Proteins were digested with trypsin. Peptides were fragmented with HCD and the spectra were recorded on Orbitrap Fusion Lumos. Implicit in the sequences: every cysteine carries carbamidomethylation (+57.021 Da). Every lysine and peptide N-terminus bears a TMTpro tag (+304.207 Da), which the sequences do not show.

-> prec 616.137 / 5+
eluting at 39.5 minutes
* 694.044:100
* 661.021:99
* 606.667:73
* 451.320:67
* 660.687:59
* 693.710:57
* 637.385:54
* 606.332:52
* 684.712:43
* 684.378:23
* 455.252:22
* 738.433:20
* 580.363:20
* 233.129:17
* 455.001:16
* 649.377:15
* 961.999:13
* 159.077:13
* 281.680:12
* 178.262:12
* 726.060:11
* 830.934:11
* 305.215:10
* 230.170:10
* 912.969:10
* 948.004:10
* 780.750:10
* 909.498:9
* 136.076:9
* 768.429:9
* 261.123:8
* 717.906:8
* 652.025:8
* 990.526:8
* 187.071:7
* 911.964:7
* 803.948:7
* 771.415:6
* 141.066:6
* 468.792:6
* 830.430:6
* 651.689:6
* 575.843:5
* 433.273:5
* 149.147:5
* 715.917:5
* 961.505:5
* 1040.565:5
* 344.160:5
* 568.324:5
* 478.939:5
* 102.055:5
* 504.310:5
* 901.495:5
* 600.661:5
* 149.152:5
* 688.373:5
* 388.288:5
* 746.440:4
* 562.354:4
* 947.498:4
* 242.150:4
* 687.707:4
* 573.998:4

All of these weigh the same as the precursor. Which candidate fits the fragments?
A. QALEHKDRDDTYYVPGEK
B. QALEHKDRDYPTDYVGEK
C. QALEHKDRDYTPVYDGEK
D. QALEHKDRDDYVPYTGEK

D, peptide QALEHKDRDDYVPYTGEK. Matching b and y ions: 8 for A, 8 for B, 8 for C and 14 for D.

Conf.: 99%
Ions assigned: 102.055 = E immonium, 136.076 = Y immonium, 281.680 = y2-H2O++, 305.215 = intact tag, 433.273 = b1+, 451.320 = y1+, 504.310 = b2+, 562.354 = y2-H2O+, 580.363 = y2+, 606.332 = b10+++, 606.667 = b10+++ isotope, 637.385 = y3+, 660.687 = b11+++, 661.021 = b11+++ isotope, 693.710 = b12+++, 694.044 = b12+++ isotope, 715.917 = b7++, 726.060 = b13+++, 738.433 = y4+, 746.440 = b4+, 901.495 = y5+, 990.526 = b11++